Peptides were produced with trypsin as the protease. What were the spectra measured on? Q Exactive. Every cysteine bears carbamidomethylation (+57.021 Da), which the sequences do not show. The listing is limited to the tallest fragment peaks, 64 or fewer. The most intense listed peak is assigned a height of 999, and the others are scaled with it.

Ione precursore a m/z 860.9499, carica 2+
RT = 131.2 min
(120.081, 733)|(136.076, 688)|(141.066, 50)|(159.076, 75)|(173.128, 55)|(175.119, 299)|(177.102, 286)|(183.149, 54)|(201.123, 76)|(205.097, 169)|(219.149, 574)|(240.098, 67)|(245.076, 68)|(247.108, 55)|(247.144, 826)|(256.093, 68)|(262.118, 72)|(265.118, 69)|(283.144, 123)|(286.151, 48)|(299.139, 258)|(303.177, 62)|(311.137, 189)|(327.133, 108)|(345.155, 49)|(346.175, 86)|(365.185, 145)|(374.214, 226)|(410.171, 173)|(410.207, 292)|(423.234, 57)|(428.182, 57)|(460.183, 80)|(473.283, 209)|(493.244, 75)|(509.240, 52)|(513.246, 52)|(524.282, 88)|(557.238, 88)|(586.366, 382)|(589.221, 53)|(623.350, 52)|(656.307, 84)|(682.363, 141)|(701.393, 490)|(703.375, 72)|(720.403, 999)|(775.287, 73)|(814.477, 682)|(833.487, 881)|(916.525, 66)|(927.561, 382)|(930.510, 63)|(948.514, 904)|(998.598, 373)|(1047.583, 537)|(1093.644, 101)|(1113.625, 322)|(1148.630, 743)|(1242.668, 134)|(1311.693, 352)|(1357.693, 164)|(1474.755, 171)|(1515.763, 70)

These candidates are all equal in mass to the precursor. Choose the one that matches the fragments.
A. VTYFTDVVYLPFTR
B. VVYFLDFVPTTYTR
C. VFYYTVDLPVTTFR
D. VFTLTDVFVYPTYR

VFYYTVDLPVTTFR (C).

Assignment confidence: 0.99
Peaks accounted for:
m/z 120.081: imm. F
m/z 136.076: imm. Y
m/z 173.128: internal TV-CO
m/z 175.119: y1
m/z 201.123: internal TV
m/z 219.149: a2
m/z 247.108: internal YT-H2O
m/z 247.144: b2
m/z 265.118: internal YT
m/z 283.144: internal FY-CO
m/z 299.139: internal YY-CO
m/z 311.137: internal FY
m/z 327.133: internal YY
m/z 410.171: internal YYT-H2O
m/z 410.207: b3
m/z 423.234: y3
m/z 428.182: internal YYT
m/z 524.282: y4
m/z 623.350: y5
m/z 656.307: b5-H2O
m/z 703.375: y6-NH3
m/z 720.403: y6
m/z 833.487: y7
m/z 930.510: y8-H2O
m/z 948.514: y8
m/z 1047.583: y9
m/z 1148.630: y10
m/z 1311.693: y11
m/z 1474.755: y12
Probably co-isolated: GFGTDEDAIIDIVAQR (2+, m/z 860.43): b2 205.097, b3 262.118, y2 303.177, y3 374.214, y4 473.283, y5 586.366, y6 701.393, y7 814.477, y8 927.561, y9 998.598, y10 1113.625, y11 1242.668, y12 1357.693, y14 1515.763